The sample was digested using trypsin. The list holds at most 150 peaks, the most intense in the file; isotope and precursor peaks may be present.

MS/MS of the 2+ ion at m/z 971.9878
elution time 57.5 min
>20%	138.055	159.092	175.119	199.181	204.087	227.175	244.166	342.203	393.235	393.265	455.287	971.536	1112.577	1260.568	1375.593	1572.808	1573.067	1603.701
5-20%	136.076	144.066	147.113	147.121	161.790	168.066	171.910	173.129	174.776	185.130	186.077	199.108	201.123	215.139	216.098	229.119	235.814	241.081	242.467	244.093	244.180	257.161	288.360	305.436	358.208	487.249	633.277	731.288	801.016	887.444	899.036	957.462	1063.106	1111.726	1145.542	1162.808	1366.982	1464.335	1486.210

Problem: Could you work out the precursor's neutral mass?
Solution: A neutral mass of 1941.961 Da follows from (m/z − 1.00728) × 2.

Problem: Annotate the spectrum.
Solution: 147.113 is y1 | 244.166 is y2 | 358.208 is y3 | 487.249 is y4 | 957.462 is y8 | 1145.542 is y10 | 1260.568 is y11 | 1375.593 is y12 | 1603.701 is y14 | 227.175 is b2 | 455.287 is b4 | 199.181 is a2 | 342.203 is internal IID

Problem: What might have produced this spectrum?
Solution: LIIDLDN[+0.9840]STENNLENPK [99%]

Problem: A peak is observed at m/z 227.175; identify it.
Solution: At m/z 227.175 the ion is b2, which denotes the first 2 residues (LI), charge 1+.

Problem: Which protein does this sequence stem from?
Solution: Disulfide oxidoreductase, putative (A0A3Q0KMX7), residues 787 to 803.

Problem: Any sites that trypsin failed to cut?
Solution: None were missed.